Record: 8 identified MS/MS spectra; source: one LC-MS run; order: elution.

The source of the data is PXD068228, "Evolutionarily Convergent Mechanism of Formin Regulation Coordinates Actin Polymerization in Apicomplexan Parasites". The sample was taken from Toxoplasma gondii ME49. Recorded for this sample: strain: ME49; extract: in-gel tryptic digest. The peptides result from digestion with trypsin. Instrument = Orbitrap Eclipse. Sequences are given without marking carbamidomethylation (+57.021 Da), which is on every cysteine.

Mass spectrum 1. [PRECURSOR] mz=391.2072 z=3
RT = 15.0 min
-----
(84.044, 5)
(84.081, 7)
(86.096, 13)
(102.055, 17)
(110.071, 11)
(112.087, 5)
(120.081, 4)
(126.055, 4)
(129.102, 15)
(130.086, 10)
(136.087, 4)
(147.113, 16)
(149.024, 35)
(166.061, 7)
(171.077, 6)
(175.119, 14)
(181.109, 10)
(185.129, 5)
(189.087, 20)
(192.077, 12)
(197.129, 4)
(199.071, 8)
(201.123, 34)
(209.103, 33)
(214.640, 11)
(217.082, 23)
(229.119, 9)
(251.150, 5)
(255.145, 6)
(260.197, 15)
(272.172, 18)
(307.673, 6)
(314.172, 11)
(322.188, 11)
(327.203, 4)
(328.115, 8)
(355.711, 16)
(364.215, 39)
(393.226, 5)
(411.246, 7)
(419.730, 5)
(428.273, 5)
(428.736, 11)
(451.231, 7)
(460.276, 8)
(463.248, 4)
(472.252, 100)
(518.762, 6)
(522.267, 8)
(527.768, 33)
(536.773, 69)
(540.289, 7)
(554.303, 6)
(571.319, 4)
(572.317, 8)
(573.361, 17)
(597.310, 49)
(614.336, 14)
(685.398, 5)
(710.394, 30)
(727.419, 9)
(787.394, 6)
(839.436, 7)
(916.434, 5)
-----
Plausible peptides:
1. VESELGERPR	99%
Elemental formula: C48H82N16O18 | Backbone bonds with an ion: 8 of 9 | Neutral mass: 1170.600 Da | Stretches of unproven order: G6-E7
Fragment annotation: y1 (175.119); y2 (272.172); y3 (428.273); y3²⁺ (214.640); y5 (614.336); y5²⁺ (307.673); y6 (727.419); y6²⁺ (364.215); y7²⁺ (428.736); y8²⁺ (472.252); y9²⁺ (536.773); b2 (229.119); y2-NH3 (255.145); y3-NH3 (411.246); y4-NH3 (540.289); y5-NH3 (597.310); y6-NH3 (710.394); y7-NH3 (839.436); y7-H2O²⁺ (419.730); y8-H2O²⁺ (463.248); y9-H2O²⁺ (527.768); a2 (201.123); int ES-CO (189.087); int ES-H2O (199.071); int ES (217.082); imm(E-H2O) (84.044); imm(L/I) (86.096); imm(E) (102.055); imm(R-NH3) (112.087)

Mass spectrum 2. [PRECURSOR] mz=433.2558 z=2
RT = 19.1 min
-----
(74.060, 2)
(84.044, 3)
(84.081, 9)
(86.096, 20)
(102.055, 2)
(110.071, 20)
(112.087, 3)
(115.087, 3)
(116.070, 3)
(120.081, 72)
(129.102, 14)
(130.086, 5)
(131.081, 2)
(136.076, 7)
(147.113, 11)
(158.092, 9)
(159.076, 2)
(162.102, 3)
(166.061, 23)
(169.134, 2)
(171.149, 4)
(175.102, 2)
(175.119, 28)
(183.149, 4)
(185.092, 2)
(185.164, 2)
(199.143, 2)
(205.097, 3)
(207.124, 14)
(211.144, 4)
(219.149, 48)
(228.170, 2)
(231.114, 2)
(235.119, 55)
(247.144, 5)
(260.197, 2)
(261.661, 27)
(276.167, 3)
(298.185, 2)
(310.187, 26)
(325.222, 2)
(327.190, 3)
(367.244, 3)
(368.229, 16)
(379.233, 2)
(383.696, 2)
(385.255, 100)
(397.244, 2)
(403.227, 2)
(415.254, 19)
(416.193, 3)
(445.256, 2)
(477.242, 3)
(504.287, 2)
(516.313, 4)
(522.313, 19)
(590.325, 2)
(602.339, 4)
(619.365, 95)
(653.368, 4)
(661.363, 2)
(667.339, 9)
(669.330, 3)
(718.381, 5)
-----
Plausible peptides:
1. FVPHPIR	95%
Elemental formula: C42H64N12O8 | Backbone bonds with an ion: 4 of 6 | Neutral mass: 864.497 Da | Stretches of unproven order: F1-V2, P5-I6
Fragment annotation: y1 (175.119); y3 (385.255); y4 (522.313); y4²⁺ (261.661); y5 (619.365); y5²⁺ (310.187); b2 (247.144); y1-NH3 (158.092); y3-H2O (367.244); y3-NH3 (368.229); y5-NH3 (602.339); a2 (219.149); int PI-CO (183.149); int PH-CO (207.124); int PI (211.144); int PH (235.119); int PHPI (445.256); imm(L/I) (86.096); imm(H) (110.071); imm(R-NH3) (112.087); imm(F) (120.081)

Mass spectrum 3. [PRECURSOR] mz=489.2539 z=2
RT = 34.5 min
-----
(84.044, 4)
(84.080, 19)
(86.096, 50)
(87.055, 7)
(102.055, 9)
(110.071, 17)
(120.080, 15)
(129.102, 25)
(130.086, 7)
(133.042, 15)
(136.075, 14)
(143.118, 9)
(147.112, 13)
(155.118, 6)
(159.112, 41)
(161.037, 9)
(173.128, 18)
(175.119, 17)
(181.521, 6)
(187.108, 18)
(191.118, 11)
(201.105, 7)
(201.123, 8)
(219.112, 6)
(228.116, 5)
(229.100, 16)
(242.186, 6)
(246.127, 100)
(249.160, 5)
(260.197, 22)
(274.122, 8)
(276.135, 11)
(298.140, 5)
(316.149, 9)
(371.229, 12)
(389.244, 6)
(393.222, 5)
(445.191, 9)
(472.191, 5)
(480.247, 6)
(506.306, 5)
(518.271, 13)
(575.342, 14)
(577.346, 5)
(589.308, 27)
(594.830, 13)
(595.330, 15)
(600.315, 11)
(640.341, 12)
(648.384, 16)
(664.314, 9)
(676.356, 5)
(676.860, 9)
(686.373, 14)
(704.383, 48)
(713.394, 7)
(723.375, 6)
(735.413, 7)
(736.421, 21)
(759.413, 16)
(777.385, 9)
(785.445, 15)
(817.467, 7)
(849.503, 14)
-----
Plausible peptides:
1. CIESVELK	99%
Elemental formula: C41H72N10O15S | Backbone bonds with an ion: 6 of 7 | Neutral mass: 976.493 Da | Stretches of unproven order: S4-V5
Fragment annotation: y1 (147.112); y2 (260.197); y3 (389.244); y5 (575.342); y6 (704.383); y7 (817.467); b2 (274.122); y1-H2O (129.102); y1-NH3 (130.086); y2-H2O (242.186); y3-H2O (371.229); y6-H2O (686.373); b4-H2O (472.191); a1 (133.042); a2 (246.127); parent-H2O²⁺ (480.247); int ESV-H2O (298.140); int ESV (316.149); int ESVE (445.191); imm(E-H2O) (84.044); imm(K-NH3) (84.080); imm(L/I) (86.096); imm(E) (102.055)

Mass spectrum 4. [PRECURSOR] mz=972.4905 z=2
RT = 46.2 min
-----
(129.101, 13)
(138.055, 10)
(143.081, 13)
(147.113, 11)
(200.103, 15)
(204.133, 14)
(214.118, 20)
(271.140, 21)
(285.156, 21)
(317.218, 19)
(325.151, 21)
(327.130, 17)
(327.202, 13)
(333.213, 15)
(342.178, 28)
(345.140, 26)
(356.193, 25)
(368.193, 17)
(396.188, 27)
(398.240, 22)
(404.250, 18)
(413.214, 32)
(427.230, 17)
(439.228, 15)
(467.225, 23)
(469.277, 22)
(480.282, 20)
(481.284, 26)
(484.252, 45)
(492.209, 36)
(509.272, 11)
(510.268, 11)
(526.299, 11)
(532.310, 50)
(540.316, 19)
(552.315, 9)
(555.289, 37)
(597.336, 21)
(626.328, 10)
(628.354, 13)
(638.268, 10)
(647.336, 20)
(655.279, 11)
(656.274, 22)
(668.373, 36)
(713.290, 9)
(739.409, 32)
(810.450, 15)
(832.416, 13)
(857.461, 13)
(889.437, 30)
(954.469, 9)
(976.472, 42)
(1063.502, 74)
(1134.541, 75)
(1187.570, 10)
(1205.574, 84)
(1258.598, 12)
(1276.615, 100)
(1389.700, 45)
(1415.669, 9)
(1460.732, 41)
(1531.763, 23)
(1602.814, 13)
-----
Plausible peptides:
1. AAAQAAALAAASSGGQDGAASVK	99%
Elemental formula: C79H134N26O31 | Backbone bonds with an ion: 18 of 22 | Neutral mass: 1942.966 Da | Stretches of unproven order: G15-Q16, G18-A19, S21-V22
Fragment annotation: y1 (147.113); y3 (333.213); y4 (404.250); y6 (532.310); y7 (647.336); y9 (832.416); y10 (889.437); y11 (976.472); y12 (1063.502); y13 (1134.541); y14 (1205.574); y15 (1276.615); y16 (1389.700); y17 (1460.732); y18 (1531.763); y19 (1602.814); b2 (143.081); b3 (214.118); b4 (342.178); b5 (413.214); b6 (484.252); b7 (555.289); b8 (668.373); b9 (739.409); b10 (810.450); y1-H2O (129.101); y14-H2O (1187.570); y15-H2O (1258.598); b4-NH3 (325.151); b5-NH3 (396.188); b6-NH3 (467.225); int AQ (200.103); int AAQ (271.140); int AAAL (327.202)

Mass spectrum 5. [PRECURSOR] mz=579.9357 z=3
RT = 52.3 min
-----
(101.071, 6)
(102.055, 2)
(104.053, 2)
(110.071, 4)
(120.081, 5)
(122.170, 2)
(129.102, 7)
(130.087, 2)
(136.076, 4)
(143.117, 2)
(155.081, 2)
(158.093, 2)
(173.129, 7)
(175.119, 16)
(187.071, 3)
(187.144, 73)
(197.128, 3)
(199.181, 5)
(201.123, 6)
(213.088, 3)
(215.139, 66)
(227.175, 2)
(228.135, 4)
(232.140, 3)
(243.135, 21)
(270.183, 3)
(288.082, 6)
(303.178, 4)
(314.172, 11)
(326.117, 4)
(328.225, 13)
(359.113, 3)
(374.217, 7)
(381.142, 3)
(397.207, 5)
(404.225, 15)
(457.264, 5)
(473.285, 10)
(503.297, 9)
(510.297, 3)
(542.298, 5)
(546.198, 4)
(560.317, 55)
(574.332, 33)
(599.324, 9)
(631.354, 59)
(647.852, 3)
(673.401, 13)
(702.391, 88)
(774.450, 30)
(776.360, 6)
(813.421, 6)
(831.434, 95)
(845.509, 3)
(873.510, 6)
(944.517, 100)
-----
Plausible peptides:
1. GDDAQSCMVTVTVQAR	90%
Elemental formula: C68H116N22O27S2 | Backbone bonds with an ion: 8 of 15 | Neutral mass: 1736.785 Da | Stretches of unproven order: G1-D3, A4-M8, Q14-A15
Fragment annotation: y1 (175.119); y3 (374.217); y4 (473.285); y5 (574.332); y6 (673.401); y7 (774.450); y8 (873.510); b3 (288.082); y1-NH3 (158.093); imm(Q) (101.071); imm(M) (104.053)
Another precursor seems to contribute: TLLEAAGVTAGR (2+, m/z 579.83): b2 (215.139); y2 (232.140); y3 (303.178); b3 (328.225); y4 (404.225); b4 (457.264); y5 (503.297); y6 (560.317); y7 (631.354); y8 (702.391); y9 (831.434); y10 (944.517)

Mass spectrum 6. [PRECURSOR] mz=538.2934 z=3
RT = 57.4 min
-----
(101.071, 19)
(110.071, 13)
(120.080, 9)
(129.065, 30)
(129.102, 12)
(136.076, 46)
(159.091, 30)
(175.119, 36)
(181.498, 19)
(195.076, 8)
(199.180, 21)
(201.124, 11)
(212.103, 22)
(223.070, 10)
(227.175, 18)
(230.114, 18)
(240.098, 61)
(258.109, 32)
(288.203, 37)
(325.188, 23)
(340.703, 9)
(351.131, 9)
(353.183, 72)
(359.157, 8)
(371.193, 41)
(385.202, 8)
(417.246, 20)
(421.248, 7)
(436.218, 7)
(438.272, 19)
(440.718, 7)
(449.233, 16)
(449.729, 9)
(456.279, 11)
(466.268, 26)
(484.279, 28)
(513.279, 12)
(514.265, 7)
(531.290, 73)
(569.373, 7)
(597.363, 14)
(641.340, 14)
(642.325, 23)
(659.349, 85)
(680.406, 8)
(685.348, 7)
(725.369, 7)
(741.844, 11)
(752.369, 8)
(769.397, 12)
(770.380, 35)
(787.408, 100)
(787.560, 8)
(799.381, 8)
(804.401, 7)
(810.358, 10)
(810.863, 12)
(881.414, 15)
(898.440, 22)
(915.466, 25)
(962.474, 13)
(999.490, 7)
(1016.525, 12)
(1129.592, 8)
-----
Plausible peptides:
1. EQLILTQQQNELR	99%
Elemental formula: C68H117N21O24 | Backbone bonds with an ion: 11 of 12 | Neutral mass: 1611.858 Da | Stretches of unproven order: E1-Q2
Fragment annotation: y1 (175.119); y2 (288.203); y3 (417.246); y4 (531.290); y5 (659.349); y6 (787.408); y7 (915.466); y9 (1129.592); b2 (258.109); b3 (371.193); b4 (484.279); b5 (597.363); y4-H2O (513.279); y4-NH3 (514.265); y5-H2O (641.340); y5-NH3 (642.325); y6-H2O (769.397); y6-NH3 (770.380); y6-H2O²⁺ (385.202); y7-NH3 (898.440); y7-H2O²⁺ (449.233); y8-NH3 (999.490); b2-H2O (240.098); b3-H2O (353.183); b4-H2O (466.268); b6-H2O (680.406); a2 (230.114); a4 (456.279); int LI-CO (199.180); int LI (227.175); imm(Q) (101.071)

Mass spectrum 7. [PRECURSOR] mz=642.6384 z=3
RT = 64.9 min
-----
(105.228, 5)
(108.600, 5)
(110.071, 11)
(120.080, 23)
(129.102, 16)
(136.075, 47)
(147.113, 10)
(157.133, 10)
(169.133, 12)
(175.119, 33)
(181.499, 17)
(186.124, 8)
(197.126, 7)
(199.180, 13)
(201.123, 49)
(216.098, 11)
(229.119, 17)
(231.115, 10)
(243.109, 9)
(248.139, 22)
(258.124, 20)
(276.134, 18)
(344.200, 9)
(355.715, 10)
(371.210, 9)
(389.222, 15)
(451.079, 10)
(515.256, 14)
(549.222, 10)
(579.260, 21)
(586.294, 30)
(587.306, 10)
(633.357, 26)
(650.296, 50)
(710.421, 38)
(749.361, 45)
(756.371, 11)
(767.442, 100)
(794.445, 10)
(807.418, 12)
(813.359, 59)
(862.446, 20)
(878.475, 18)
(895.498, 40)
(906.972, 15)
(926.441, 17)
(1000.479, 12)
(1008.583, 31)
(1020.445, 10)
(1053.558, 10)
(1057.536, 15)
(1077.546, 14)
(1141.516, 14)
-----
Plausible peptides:
1. DISQNGAVSQLYAEM[Oxidation]AGR	90%
Elemental formula: C79H128N24O30S | Backbone bonds with an ion: 7 of 17 | Neutral mass: 1924.893 Da | Stretches of unproven order: D1-I2, S3-V8, S9-Q10, E14-G17
Fragment annotation: y1 (175.119); y5 (579.260); y6 (650.296); y7 (813.359); y8 (926.441); y10 (1141.516); b2 (229.119); b10 (1000.479); y5-CH4SO (515.256); y6-CH4SO (586.294); y7-CH4SO (749.361); y8-CH4SO (862.446); a2 (201.123); int NGA (243.109); imm(Y) (136.075)

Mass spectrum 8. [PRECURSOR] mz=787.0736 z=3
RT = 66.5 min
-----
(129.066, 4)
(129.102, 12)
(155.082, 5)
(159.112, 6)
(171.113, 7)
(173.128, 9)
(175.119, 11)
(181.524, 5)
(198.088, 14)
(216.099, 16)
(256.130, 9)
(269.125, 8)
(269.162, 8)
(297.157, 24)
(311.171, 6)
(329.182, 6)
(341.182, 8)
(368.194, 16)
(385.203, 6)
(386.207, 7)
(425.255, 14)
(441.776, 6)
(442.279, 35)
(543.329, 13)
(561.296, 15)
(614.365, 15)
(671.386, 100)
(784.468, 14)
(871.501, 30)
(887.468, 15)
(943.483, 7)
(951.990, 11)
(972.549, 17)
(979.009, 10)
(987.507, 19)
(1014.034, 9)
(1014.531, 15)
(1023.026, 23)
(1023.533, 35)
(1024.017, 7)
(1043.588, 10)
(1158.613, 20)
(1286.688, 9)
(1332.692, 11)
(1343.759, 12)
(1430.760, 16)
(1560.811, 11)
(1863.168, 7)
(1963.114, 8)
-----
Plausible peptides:
1. GASVAAETLESGKDATSLGATPGLR	99%
Elemental formula: C98H167N29O38 | Backbone bonds with an ion: 17 of 24 | Neutral mass: 2358.199 Da | Stretches of unproven order: G1-A2, T8-E10, S11-K13, P22-L24
Fragment annotation: y1 (175.119); y4 (442.279); y5 (543.329); y6 (614.365); y7 (671.386); y8 (784.468); y9 (871.501); y10 (972.549); y11 (1043.588); y12 (1158.613); y15 (1430.760); y18²⁺ (887.468); y19²⁺ (951.990); y20²⁺ (987.507); y21²⁺ (1023.026); b2 (129.066); b3 (216.099); b5 (386.207); y4-NH3 (425.255); y19-NH3²⁺ (943.483); y20-NH3²⁺ (979.009); y21-H2O²⁺ (1014.034); b3-H2O (198.088); b4-H2O (297.157); b5-H2O (368.194); int PG (155.082); int VA (171.113); int TPG (256.130); int ASVA (329.182); y21-H2O²⁺ iso1 (1014.531); y21²⁺ iso1 (1023.533)